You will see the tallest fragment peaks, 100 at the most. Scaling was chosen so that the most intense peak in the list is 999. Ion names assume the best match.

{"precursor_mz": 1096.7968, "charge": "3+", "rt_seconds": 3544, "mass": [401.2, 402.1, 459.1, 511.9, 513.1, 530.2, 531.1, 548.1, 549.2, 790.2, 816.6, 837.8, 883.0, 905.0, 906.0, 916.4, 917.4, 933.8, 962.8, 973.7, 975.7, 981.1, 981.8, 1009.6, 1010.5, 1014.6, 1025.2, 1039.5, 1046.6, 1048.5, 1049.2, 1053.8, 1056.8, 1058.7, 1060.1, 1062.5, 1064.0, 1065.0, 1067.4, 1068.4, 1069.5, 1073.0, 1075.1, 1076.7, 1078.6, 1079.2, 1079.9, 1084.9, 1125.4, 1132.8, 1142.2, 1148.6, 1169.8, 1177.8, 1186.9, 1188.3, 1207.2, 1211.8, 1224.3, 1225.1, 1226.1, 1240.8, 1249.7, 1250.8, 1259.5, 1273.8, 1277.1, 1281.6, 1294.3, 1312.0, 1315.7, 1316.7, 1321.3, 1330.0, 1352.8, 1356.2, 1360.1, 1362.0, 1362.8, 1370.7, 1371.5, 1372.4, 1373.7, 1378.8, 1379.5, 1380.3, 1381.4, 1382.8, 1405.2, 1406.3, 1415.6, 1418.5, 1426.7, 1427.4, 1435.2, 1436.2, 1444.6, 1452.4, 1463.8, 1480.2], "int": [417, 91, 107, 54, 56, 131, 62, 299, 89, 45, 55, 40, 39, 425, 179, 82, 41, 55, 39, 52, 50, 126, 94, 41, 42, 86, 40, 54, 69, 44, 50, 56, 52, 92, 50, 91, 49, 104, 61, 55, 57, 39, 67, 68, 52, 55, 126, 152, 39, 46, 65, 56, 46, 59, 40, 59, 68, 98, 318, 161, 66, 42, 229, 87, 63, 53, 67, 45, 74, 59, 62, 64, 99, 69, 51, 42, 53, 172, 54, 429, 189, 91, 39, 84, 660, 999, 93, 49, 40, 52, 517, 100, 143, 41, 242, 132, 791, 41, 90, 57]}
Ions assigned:
mz,ion
401.2,y3
548.1,y4
916.4,y8
1380.3,y27 2+
1415.6,y28 2+
1480.2,y29 2+
459.1,b4
530.2,b5
790.2,b7
1014.6,b19 2+
1321.3,b27 2+
1370.7,b28 2+
1444.6,b29 2+
1362.0,b28-H2O 2+
402.1,y3 isotope
531.1,b5 isotope
549.2,y4 isotope
917.4,y8 isotope
ID: LDTEAPYCGPSSYNQGQESGAGCGPGDVFPER (75%)
Observed mass: 3287.369 Da

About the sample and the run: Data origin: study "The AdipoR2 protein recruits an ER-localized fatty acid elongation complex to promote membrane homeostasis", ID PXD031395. Organisms in this study: Caenorhabditis elegans and Homo sapiens. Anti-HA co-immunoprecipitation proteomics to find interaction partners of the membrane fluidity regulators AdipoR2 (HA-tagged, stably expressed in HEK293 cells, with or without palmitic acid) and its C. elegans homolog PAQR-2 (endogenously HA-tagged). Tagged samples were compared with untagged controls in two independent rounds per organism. Recorded for this sample: material: whole worms; genotype: HA::PAQR-2 (endogenous tag); extract: anti-HA immunoprecipitate; method: Orbitrap Fusion, CID ion trap. Enzyme used for proteolysis: trypsin. Fragmentation was done with CID. The fragment scans are low resolution (about ±0.5 m/z).